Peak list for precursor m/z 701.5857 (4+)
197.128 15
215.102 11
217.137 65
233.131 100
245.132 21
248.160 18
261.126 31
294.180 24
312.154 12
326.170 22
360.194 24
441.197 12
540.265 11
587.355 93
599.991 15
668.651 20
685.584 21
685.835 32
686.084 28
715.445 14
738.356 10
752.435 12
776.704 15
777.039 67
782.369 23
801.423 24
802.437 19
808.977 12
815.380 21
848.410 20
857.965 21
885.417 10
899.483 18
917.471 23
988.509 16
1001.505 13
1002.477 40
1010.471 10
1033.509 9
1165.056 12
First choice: M(ox)IVDPVEPHGEM(ox)KFQWDLNAWTK (probable)
Modifications: oxidation on M1 and oxidation on M12 | Backbone bonds with an ion: 7 of 22 | Organism: Homo sapiens | Neutral mass: 2802.314 Da
Fragment annotation:
197.13 b2-CH4SO
215.10 VD internal
233.13 a2
248.16 y2
261.13 b2
312.15 VDP internal
326.17 PVE internal
360.19 b3
441.20 DPVE internal
668.65 y16 3+
685.58 precursor-CH4SO 4+
685.84 precursor-CH4SO 4+ 13C
686.08 precursor-CH4SO 4+ 13C2
777.04 y19 3+
782.37 b7-H2O
815.38 y20 3+
848.41 y21 3+
885.42 y14 2+
1002.48 y16 2+
1033.51 y8
1165.06 y19 2+

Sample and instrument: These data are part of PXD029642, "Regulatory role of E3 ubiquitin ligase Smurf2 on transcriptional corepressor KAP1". The sample was obtained from Homo sapiens. Sample details: strain: HEK293T; material: cells; genotype: FLAG-KAP1 overexpression. Cleavage enzyme: trypsin. Acquired on Q Exactive with HCD.